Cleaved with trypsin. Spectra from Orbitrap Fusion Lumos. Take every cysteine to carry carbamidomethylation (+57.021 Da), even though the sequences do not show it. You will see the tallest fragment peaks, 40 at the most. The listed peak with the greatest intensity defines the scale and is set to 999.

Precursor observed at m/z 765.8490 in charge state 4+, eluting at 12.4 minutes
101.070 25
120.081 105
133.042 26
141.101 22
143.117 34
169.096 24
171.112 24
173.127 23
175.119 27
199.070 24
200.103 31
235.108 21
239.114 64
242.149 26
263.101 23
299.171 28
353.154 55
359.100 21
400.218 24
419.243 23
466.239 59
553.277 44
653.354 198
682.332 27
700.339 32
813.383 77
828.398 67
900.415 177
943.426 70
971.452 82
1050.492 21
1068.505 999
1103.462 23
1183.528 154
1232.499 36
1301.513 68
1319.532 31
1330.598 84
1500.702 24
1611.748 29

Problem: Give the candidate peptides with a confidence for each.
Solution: {"THNLSFQDCESLQAVFDPASCPHMLR": "99%"}

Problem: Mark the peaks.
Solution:
* 175.12 = y1 +R
* 419.24 = y3 +ML
* 653.35 = y5 +PH
* 813.38 = y6 +C
* 900.42 = y7 +S
* 971.45 = y8 +A
* 1068.51 = y9 +P
* 1183.53 = y10 +D
* 1330.60 = y11 +F
* 1500.70 = y13 +AV
* 239.11 = b2 +TH
* 353.15 = b3 +N
* 466.24 = b4 +L
* 553.28 = b5 +S
* 700.34 = b6 +F
* 828.40 = b7 +Q
* 943.43 = b8 +D
* 1103.46 = b9 +C
* 1232.50 = b10 +E
* 1319.53 = b11 +S
* 1050.49 = y9-H2O
* 1611.75 = y14-NH3
* 682.33 = b6-H2O
* 1301.51 = b11-H2O
* 141.10 = int. PA-CO
* 143.12 = int. AV-CO
* 169.10 = int. PA
* 171.11 = int. AV
* 200.10 = int. QA
* 235.11 = int. SF
* 242.15 = int. LQ
* 263.10 = int. FD
* 299.17 = int. QAV
* 400.22 = int. SLQA
* 101.07 = Imm-Q
* 120.08 = Imm-F
* 133.04 = Imm-C(cam)

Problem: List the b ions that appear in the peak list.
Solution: b2, b3, b4, b5, b6, b7, b8, b9, b10 and b11.

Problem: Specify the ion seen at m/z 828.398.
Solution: Assignment for m/z 828.398: b7, i.e. the first 7 residues (THNLSFQ), charge 1+.

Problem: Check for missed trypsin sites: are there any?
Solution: Missed cleavages: none.

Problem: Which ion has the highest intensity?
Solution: The ion y9 gives the peak at m/z 1068.505; it corresponds to the last 9 residues (PASCPHMLR), charge 1+.